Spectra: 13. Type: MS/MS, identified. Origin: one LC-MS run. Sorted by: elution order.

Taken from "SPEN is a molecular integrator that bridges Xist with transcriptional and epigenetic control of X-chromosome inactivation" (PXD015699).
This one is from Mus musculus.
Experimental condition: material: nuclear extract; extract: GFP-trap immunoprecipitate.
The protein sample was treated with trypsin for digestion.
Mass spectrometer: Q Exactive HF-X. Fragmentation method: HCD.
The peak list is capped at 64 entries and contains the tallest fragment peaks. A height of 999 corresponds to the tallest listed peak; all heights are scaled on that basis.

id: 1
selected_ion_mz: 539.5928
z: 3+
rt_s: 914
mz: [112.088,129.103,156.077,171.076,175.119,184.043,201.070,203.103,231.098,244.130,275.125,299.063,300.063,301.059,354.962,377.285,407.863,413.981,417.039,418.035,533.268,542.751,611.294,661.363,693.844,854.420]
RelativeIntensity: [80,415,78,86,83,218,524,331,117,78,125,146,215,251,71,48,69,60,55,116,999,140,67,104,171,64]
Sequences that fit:
1) TEDKNSSGHKPSSSR - 0.90
PTMs: none
Molecular formula: C63H105N23O27
Matched intensity: 45%
Protein match: AF4/FMR2 family member 4 (Aff4, Q9ESC8)
Residues the ladder does not order: T1-E2, D3-H9, P11-S14
Peak labels:
- immonium R-NH3, 112.09
- y1, 175.12
- a2, 203.10
- b2, 231.10
- internal DK, 244.13
- y5, 533.27
- b10++, 542.75
- y6, 661.36
- y13++, 693.84

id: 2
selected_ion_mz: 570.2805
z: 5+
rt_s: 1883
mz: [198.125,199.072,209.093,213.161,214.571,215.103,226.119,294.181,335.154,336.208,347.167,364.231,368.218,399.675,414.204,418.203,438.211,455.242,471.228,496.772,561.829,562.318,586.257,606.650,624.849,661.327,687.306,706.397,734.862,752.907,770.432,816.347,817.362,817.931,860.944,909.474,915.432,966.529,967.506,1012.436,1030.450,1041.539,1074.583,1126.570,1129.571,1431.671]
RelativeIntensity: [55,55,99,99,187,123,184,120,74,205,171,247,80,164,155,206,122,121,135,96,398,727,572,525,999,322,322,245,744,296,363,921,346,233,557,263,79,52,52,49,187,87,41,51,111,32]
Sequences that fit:
1) REGAGDTEVDPSEQQPQQHNLSLRR - 0.90
PTMs: none
Molecular formula: C115H187N41O44
Matched intensity: 48%
Protein match: Death-inducer obliterator 1 (Dido1, Q8C9B9)
Residues the ladder does not order: R1-G5, V9-D10, S12-E13, P16-R25
Peak labels:
- internal QP-CO, 198.13
- internal VD, 215.10
- internal QP, 226.12
- b7-H2O++, 335.15
- b8-H2O++, 399.68
- b5, 471.23
- b6, 586.26
- y15+++, 606.65
- y10++, 624.85
- b7, 687.31
- y12++, 752.91
- b8, 816.35
- y14++, 860.94
- y15++, 909.47
- b10-H2O, 1012.44
- b10, 1030.45

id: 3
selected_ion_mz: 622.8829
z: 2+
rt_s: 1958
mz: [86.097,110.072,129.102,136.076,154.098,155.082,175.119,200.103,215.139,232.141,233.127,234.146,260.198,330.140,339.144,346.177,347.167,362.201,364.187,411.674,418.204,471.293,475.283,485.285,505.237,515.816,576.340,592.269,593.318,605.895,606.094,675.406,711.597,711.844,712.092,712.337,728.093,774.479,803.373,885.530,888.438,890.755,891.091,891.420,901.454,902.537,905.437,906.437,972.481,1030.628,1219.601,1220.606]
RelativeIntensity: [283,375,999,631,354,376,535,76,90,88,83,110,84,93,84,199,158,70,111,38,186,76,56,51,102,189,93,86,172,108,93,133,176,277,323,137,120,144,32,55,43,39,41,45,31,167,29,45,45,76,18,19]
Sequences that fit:
1) TLKQVVTLQSK - 0.99
PTMs: none
Molecular formula: C55H101N15O17
Matched intensity: 31%
Protein match: DNA mismatch repair protein Msh6 (Msh6, P54276)
Residues the ladder does not order: T1-L2, S10-K11
Peak labels:
- immonium L/I, 86.10
- y1-H2O, 129.10
- b2, 215.14
- y2, 234.15
- y3, 362.20
- b4, 471.29
- y4, 475.28
- y9++, 515.82
- y5, 576.34
- y6, 675.41
- y7, 774.48
- y8, 902.54
- y9, 1030.63

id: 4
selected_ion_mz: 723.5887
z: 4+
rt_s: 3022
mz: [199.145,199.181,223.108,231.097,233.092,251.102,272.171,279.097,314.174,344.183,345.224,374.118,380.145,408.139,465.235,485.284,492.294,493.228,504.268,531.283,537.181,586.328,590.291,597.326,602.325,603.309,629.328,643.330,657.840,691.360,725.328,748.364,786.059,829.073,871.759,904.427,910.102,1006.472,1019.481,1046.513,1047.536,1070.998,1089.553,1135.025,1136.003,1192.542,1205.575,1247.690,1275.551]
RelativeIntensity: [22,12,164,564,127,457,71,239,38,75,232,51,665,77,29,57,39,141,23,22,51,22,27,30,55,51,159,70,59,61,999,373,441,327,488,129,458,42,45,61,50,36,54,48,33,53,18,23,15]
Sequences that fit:
1) YDEELEGERPHSFRLEQGGMADGLR - 0.90
PTMs: none
Molecular formula: C122H187N37O43S
Matched intensity: 39%
Protein match: U4/U6.U5 tri-snRNP-associated protein 1 (Sart1, Q9Z315)
Residues the ladder does not order: L5-E16, Q17-M20, A21-D22, G23-R25
Peak labels:
- a2, 251.10
- b2, 279.10
- y3, 345.22
- internal DEE, 374.12
- a3, 380.15
- b3, 408.14
- y5, 531.28
- b4, 537.18
- y23+++, 871.76
- y9, 904.43
- y24+++, 910.10

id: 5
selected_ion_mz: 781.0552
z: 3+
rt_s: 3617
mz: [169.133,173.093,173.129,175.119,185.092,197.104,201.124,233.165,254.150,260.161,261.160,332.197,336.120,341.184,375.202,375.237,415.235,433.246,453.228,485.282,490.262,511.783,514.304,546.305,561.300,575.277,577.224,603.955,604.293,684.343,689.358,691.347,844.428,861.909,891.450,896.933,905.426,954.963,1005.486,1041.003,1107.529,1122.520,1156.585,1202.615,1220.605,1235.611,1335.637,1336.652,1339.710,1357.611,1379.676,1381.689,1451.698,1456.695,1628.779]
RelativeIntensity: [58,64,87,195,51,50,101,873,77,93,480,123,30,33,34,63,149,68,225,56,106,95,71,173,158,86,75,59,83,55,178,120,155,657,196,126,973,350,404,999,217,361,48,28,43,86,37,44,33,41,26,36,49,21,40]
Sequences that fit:
1) FIATVSPEEETDKVRADFMR - 0.90
PTMs: none
Molecular formula: C102H161N27O34S
Matched intensity: 66%
Protein match: Leucine-rich repeat and WD repeat-containing protein 1 (LRWD1, Q8BUI3)
Residues the ladder does not order: F1-I2, P7-E9, E10-D12, K13-D17, F18-M19
Peak labels:
- internal AT, 173.09
- internal TV-CO, 173.13
- y1, 175.12
- internal SP, 185.09
- internal TV, 201.12
- a2, 233.17
- b2, 261.16
- b3, 332.20
- b4-H2O, 415.24
- b4, 433.25
- y3, 453.23
- y8++, 511.78
- b5-H2O, 514.30
- y11++, 684.34
- y14++, 861.91
- y15++, 905.43
- y16++, 954.96
- y17++, 1005.49
- y18++, 1041.00

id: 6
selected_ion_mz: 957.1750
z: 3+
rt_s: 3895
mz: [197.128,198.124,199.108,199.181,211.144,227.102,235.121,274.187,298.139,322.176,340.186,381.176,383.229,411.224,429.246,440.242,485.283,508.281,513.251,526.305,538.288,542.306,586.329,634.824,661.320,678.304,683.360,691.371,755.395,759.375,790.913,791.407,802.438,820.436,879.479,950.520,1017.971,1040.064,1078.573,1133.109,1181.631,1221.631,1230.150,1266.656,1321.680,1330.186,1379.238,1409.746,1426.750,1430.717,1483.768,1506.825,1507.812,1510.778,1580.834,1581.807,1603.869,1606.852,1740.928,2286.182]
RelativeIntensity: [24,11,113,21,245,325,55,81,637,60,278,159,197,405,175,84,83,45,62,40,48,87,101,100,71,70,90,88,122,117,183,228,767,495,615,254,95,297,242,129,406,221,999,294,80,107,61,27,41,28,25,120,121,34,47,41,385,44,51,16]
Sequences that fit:
1) IPEAPPGEPLQHPPFAIQAPVGISNHR - 0.99
PTMs: none
Molecular formula: C131H201N37O36
Matched intensity: 79%
Protein match: Chromatin remodeling regulator CECR2 (Cecr2, E9Q2Z1)
Residues the ladder does not order: I1-P2, G7-E8, P9-Q11, F15-I17, P20-V21, G22-I23, S24-R27
Peak labels:
- internal PV, 197.13
- internal PE-CO, 199.11
- b2, 211.14
- internal PE, 227.10
- internal HP, 235.12
- internal PEA, 298.14
- b3-H2O, 322.18
- b3, 340.19
- internal PPGE, 381.18
- a4, 383.23
- b4, 411.22
- internal PFAI, 429.25
- y8++, 440.24
- b5, 508.28
- y4, 513.25
- internal PPFAI, 526.31
- y6, 683.36
- b8, 791.41
- y15++, 802.44
- y8, 879.48
- y9, 950.52
- y19++, 1040.06
- y10, 1078.57
- y21++, 1133.11
- y22++, 1181.63
- y23-NH3++, 1221.63
- y23++, 1230.15
- b12, 1266.66
- y25-NH3++, 1321.68
- y25++, 1330.19
- y13, 1409.75
- y14, 1506.83
- y15, 1603.87
- y16, 1740.93

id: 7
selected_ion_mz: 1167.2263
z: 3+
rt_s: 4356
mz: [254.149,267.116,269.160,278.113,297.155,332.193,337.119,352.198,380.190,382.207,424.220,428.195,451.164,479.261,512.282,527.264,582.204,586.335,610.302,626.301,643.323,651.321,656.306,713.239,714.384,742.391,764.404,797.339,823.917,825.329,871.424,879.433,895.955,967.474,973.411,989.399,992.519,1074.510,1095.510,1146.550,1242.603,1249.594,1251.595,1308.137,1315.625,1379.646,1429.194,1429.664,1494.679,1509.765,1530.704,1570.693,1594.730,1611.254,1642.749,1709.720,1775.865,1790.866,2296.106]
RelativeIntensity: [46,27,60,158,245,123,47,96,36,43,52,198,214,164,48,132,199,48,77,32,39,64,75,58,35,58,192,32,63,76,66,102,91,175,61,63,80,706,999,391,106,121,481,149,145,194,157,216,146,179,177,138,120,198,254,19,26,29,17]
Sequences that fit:
1) SKPGAAMVEM[Oxidation]ADGYAVDRAITHLNNNFMFGQK - 0.85
PTMs: oxidation on M10
Molecular formula: C151H235N43O47S3
Matched intensity: 41%
Protein match: Heterogeneous nuclear ribonucleoprotein L (Hnrnpl, Q8R081)
Residues the ladder does not order: S1-K2, P3-A6, M10-D12, G13-V16, R18-F27, G30-K32
Peak labels:
- internal PGAA, 297.16
- y3, 332.19
- b4-H2O, 352.20
- b5-NH3, 424.22
- internal PGAAM, 428.20
- y4, 479.26
- b6, 512.28
- internal PGAAMV, 527.26
- y5, 610.30
- b7-NH3, 626.30
- b7, 643.32
- b8, 742.39
- b9, 871.42
- y15++, 895.96
- y30+++, 1095.51
- b24-NH3++, 1249.59
- y24++, 1379.65
- y25++, 1429.19
- y26++, 1494.68
- b16, 1594.73
- y30++, 1642.75
- b17, 1709.72
- y20, 2296.11
Another precursor seems to contribute: STPDGTEHGEFLALDLGGTNFR, charge 2, m/z 1167.56; its peaks: y6 651.32, y7 764.40, y8 879.43, y9 992.52, y14 1509.77, b15 1570.69, y16 1775.87

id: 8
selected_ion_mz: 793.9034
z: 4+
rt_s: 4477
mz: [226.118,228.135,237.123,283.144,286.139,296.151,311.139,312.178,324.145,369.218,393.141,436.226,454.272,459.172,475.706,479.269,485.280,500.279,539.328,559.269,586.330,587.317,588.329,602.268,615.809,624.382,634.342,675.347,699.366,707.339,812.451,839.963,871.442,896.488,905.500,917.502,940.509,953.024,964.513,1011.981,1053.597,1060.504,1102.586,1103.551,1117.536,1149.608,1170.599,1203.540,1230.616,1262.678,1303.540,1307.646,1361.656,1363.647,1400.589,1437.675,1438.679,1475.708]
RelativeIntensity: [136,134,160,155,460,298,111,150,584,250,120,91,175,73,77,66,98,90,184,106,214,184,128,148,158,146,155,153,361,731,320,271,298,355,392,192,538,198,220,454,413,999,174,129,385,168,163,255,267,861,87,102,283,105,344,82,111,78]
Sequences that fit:
1) KDVIDQIQIPPQTEEMHWLHFSPVER - 0.90
PTMs: none
Molecular formula: C143H218N38O42S
Matched intensity: 35%
Protein match: E3 ubiquitin-protein ligase SHPRH (Shprh, Q7TPQ3)
Residues the ladder does not order: K1-Q6, P11-E15, W18-L19, H20-F21, P23-R26
Peak labels:
- b2-H2O, 226.12
- y7++, 436.23
- y4, 500.28
- y5, 587.32
- b6, 699.37
- y17+++, 707.34
- b7, 812.45
- y7, 871.44
- b8, 940.51
- y16++, 1011.98
- b9, 1053.60
- y17++, 1060.50
- y9, 1170.60
- y10, 1307.65
- y11, 1438.68

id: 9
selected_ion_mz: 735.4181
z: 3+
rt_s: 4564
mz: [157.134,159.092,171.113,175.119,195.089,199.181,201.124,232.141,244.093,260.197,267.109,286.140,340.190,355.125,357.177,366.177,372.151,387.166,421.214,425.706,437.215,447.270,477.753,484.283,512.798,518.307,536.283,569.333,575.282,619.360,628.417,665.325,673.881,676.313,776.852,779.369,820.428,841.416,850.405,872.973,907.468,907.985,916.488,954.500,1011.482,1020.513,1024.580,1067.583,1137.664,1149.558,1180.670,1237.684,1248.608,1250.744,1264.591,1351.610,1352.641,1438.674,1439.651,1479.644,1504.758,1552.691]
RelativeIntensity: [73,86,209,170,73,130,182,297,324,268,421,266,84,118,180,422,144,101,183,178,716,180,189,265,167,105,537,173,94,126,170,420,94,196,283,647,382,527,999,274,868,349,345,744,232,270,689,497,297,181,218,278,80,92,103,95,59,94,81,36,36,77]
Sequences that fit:
1) LARDEQGALLLGHELQSLLK - 0.90
PTMs: none
Molecular formula: C97H166N28O30
Matched intensity: 45%
Protein match: High mobility group protein 2-like 1 (Hmgxb4, Q80Y32)
Residues the ladder does not order: L1-A8, H13-Q16, L19-K20
Peak labels:
- a2, 157.13
- internal LG, 171.11
- internal GH, 195.09
- internal SL, 201.12
- y2, 260.20
- internal HE, 267.11
- b8++, 421.21
- internal LGHE, 437.22
- b9++, 477.75
- y8++, 484.28
- y9++, 512.80
- y10++, 569.33
- b8, 841.42
- b16++, 872.97
- b17-NH3++, 907.99
- b17++, 916.49
- b9, 954.50
- y9, 1024.58
- b10, 1067.58
- y10, 1137.66
- b11, 1180.67
- b12, 1237.68
- y11, 1250.74

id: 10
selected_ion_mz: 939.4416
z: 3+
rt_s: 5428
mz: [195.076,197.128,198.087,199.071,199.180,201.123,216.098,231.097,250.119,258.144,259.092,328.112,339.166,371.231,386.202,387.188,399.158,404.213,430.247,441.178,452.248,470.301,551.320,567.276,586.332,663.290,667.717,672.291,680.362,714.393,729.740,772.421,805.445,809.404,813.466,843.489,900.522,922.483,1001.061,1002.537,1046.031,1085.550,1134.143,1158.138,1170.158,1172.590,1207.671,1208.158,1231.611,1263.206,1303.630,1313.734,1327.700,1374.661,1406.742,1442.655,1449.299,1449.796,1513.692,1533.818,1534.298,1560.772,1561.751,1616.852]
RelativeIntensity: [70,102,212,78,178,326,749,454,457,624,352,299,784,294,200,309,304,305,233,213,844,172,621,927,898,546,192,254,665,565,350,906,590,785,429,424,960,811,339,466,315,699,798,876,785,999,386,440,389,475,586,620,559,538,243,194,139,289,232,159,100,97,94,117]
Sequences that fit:
1) EESAEGRPWDVSVAMSYLEIYQEK - 0.99
PTMs: none
Molecular formula: C124H186N30O43S
Matched intensity: 35%
Protein match: Kinesin-like protein KIF22 (Kif22, Q3V300)
Residues the ladder does not order: S3-V11, Q22-K24
Peak labels:
- a2, 231.10
- y2-H2O, 258.14
- b2, 259.09
- b3-H2O, 328.11
- y3-H2O, 386.20
- y3-NH3, 387.19
- y3, 404.21
- y4, 567.28
- b12-H2O++, 663.29
- b12++, 672.29
- y5, 680.36
- y6, 809.40
- y7, 922.48
- y8, 1085.55
- y9, 1172.59
- y10, 1303.63
- y11, 1374.66
- b13, 1442.66
- b14, 1513.69
- y13, 1560.77

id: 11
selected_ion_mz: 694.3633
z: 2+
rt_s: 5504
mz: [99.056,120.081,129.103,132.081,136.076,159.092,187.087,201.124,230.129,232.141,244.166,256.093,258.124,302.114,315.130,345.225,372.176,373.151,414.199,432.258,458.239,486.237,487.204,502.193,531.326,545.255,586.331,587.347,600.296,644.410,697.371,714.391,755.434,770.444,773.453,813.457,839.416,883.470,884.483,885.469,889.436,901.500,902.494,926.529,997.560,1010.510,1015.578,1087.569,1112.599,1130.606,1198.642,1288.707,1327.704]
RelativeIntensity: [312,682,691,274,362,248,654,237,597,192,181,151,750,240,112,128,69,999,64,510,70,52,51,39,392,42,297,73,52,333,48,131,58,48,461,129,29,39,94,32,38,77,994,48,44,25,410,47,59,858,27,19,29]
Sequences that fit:
1) AWDIEELVSLGR - 0.99
PTMs: none
Molecular formula: C62H98N16O20
Matched intensity: 62%
Protein match: Fanconi anemia group J protein homolog (Brip1, Q5SXJ3)
Residues the ladder does not order: A1-W2, G11-R12
Peak labels:
- immonium W, 159.09
- internal SL, 201.12
- a2, 230.13
- y2, 232.14
- b2, 258.12
- internal WD, 302.11
- y3, 345.23
- internal IEE, 372.18
- b3, 373.15
- y4, 432.26
- a4, 458.24
- b4, 486.24
- internal DIEE, 487.20
- y5, 531.33
- y6, 644.41
- y7, 773.45
- y8-H2O, 884.48
- y8-NH3, 885.47
- y8, 902.49
- y9-H2O, 997.56
- y9, 1015.58
- y10-H2O, 1112.60
- y10, 1130.61

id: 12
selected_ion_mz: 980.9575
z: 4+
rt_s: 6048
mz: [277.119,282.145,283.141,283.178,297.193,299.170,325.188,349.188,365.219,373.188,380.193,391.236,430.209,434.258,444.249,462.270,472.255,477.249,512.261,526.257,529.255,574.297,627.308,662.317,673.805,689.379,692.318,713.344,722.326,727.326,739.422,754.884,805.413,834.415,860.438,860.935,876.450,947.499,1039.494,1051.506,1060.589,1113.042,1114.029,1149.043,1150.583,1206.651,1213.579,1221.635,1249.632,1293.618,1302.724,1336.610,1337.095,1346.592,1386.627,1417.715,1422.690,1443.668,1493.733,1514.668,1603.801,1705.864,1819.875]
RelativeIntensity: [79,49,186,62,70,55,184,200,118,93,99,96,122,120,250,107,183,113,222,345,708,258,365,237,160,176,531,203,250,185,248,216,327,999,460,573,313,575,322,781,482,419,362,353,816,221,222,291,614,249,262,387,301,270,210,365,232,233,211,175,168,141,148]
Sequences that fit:
1) MEYFRPNIVVSGCEAFEEDTWDELLIGDVEMKR - 0.90
PTMs: none
Molecular formula: C173H262N42O56S3
Matched intensity: 41%
Protein match: Mitochondrial amidoxime reducing component 2 (Mtarc2, Q922Q1)
Residues the ladder does not order: M1-R5, P6-I8, S11-A15, D19-T20, E23-L24, G27-E30, M31-R33
Peak labels:
- internal PNI, 325.19
- y6-H2O++, 380.19
- y3, 434.26
- b8++, 526.26
- b5, 727.33
- y7, 834.42
- y8, 947.50
- y17++, 1039.49
- b8, 1051.51
- y9, 1060.59
- y18++, 1113.04
- b9, 1150.58
- b10, 1249.63
- y11, 1302.72
- y23++, 1336.61
- y12, 1417.72
- y13, 1603.80
- y15, 1819.88

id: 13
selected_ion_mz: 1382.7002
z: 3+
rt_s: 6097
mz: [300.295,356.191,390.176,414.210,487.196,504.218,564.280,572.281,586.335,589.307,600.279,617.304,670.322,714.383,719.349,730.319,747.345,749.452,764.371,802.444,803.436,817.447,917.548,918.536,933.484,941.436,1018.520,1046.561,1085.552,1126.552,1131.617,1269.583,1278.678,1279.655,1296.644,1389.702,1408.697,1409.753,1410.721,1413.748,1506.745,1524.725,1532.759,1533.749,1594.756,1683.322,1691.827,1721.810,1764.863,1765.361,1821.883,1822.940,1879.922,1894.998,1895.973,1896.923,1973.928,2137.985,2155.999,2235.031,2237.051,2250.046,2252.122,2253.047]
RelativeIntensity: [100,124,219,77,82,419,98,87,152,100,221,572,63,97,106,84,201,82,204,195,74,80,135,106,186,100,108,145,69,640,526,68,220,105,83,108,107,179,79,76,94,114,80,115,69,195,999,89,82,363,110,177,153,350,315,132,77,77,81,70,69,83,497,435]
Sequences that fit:
1) NFQNIFPPSATLHLSNIPPSVTMDDLKNLFTEAGCSVK - 0.90
PTMs: none
Molecular formula: C185H289N47O57S2
Matched intensity: 55%
Protein match: Polypyrimidine tract-binding protein 3 (Ptbp3, Q8BHD7)
Residues the ladder does not order: N1-Q3, P7-L12, H13-I17, P18-D25, K27-L29, F30-E32, A33-K38
Peak labels:
- internal QNI, 356.19
- b3, 390.18
- b4-NH3, 487.20
- b4, 504.22
- y6, 564.28
- a5, 589.31
- b5-NH3, 600.28
- b5, 617.30
- b6-NH3, 747.35
- b6, 764.37
- y9, 941.44
- y21++, 1126.55
- y12-NH3, 1279.66
- y12, 1296.64
- y26++, 1408.70
- y13, 1409.75
- y14-H2O, 1506.75
- y32-NH3++, 1683.32
- y32++, 1691.83
- b16-NH3, 1764.86
- y33++, 1765.36
- b17, 1895.00
- y20-NH3, 2137.99
- y21-NH3, 2235.03
- y21, 2252.12